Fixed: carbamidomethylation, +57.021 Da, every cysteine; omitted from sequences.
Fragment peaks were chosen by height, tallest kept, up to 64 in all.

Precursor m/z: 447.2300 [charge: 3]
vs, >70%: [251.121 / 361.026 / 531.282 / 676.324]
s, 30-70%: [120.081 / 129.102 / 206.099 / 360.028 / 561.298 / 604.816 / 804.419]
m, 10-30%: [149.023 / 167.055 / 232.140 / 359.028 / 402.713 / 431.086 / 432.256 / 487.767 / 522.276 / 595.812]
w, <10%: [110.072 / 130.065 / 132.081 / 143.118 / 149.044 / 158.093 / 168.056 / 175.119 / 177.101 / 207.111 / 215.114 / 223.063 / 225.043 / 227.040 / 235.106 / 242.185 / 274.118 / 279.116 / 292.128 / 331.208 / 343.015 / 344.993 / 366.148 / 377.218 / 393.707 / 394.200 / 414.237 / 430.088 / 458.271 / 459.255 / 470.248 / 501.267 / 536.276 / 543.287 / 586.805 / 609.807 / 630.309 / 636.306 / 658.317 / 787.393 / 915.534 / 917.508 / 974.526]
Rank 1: MFSGLKDETVGR
Match probability: 0.99
Could also be: nothing close
PTMs: none
Chemical formula: C57H94N16O19S
Mass error: +6.0 ppm
Bonds covered: 11 of 11
From protein: Protein XRP2 (RP2, O75695)
Species: Homo sapiens
Precursor neutral mass: 1338.668 Da
Labelled peaks: {"immonium F": 120.081, "y1-NH3": 158.093, "y1": 175.119, "internal-FS-CO": 207.111, "y2-NH3": 215.114, "y2": 232.140, "internal-FS": 235.106, "internal-LK": 242.185, "a2": 251.121, "internal-FSG-H2O": 274.118, "b2": 279.116, "internal-FSG": 292.128, "y3": 331.208, "b3": 366.148, "y7-H2O 2+": 393.707, "y7-NH3 2+": 394.200, "y7 2+": 402.713, "y4": 432.256, "y8 2+": 459.255, "y9 2+": 487.767, "y10-H2O 2+": 522.276, "y10 2+": 531.282, "y5-H2O": 543.287, "y5": 561.298, "y11-H2O 2+": 595.812, "y11 2+": 604.816, "y6-H2O": 658.317, "y6": 676.324, "y7-NH3": 787.393, "y7": 804.419, "y8": 917.508, "y9": 974.526}

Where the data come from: Sample source (organism): Homo sapiens. The spectra were recorded with HCD fragmentation.